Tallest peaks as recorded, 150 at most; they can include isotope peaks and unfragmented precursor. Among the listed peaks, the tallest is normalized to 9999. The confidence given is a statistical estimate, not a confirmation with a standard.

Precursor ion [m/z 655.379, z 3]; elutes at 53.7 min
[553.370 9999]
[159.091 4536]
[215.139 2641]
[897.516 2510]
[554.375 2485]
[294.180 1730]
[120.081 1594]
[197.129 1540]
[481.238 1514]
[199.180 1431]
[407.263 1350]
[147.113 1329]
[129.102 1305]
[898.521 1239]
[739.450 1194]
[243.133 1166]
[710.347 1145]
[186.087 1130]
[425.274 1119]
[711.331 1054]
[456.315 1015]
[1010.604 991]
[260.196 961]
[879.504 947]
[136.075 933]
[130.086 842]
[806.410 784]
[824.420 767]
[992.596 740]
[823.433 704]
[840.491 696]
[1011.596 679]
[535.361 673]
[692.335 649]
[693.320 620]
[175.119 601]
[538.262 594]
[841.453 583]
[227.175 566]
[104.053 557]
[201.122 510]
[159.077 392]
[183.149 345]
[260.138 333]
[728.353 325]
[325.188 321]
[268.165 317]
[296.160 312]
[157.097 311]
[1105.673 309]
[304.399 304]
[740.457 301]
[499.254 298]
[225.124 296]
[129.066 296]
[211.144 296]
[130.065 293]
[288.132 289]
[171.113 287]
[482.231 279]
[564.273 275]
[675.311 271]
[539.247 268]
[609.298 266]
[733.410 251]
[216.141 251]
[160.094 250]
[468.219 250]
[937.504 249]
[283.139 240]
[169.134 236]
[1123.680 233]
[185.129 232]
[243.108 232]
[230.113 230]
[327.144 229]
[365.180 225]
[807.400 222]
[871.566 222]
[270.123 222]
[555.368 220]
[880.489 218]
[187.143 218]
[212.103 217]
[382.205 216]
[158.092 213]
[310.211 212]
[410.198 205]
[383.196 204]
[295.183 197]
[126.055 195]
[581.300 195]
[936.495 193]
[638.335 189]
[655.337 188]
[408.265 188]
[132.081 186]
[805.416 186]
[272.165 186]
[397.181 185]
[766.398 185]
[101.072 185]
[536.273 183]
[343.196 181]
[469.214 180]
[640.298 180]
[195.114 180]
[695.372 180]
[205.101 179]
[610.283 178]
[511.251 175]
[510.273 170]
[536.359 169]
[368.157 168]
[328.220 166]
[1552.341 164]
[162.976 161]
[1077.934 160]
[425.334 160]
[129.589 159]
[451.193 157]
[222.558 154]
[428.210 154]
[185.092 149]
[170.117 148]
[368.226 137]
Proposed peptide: ELANAGATIIIGTWPPVLK (almost certain)
PTMs: none
Chemical formula: C92H150N22O25
Calculated monoisotopic mass: 1963.1142 Da
Explained intensity: 75%
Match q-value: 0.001
From protein: Enoyl-[acyl-carrier-protein] reductase (NADH) (PCOR1329_LOCUS30084, A0ABN9SJG9)
Residues: 40-58
Neutral mass: 1963.115 Da
Order not shown by the fragments: E1-L2, A3-N4, G6-T8, P16-V17
Fragment assignments:
147.113 y1
260.196 y2
456.315 y4
553.370 y5
739.450 y6
840.491 y7
897.516 y8
1010.604 y9
1123.680 y10
243.133 b2
428.210 b4
499.254 b5
728.353 b8
841.453 b9
129.102 y1-H2O
130.086 y1-NH3
879.504 y8-H2O
880.489 y8-NH3
992.596 y9-H2O
1105.673 y10-H2O
225.124 b2-H2O
296.160 b3-H2O
410.198 b4-H2O
481.238 b5-H2O
482.231 b5-NH3
538.262 b6-H2O
539.247 b6-NH3
609.298 b7-H2O
610.283 b7-NH3
710.347 b8-H2O
711.331 b8-NH3
823.433 b9-H2O
824.420 b9-NH3
936.495 b10-H2O
937.504 b10-NH3
215.139 a2
101.072 int AG-CO
129.066 int AG
158.092 int AN-CO
159.077 int GT
169.134 int PV-CO
171.113 int IG
185.129 int LA
186.087 int AN
195.114 int PP
197.129 int PV
199.180 int II-CO
212.103 int GAT-H2O
227.175 int II
230.113 int GAT
243.108 int NAG
260.138 int TW-CO
270.123 int TW-H2O
288.132 int TW
294.180 int PPV
310.211 int PVL
328.220 int TII
343.196 int GATI
407.263 int PPVL
159.091 immonium W
160.094 immonium W M+1
216.141 a2 M+1
295.183 int PPV M+1
408.265 int PPVL M+1
554.375 y5 M+1
740.457 y6 M+1
898.521 y8 M+1

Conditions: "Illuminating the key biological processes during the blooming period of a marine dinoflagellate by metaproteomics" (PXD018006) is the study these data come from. The analysed material came from Prorocentrum donghaiense. Enzymatic digestion was performed using trypsin. Spectra from Q Exactive HF, fragmentation method HCD.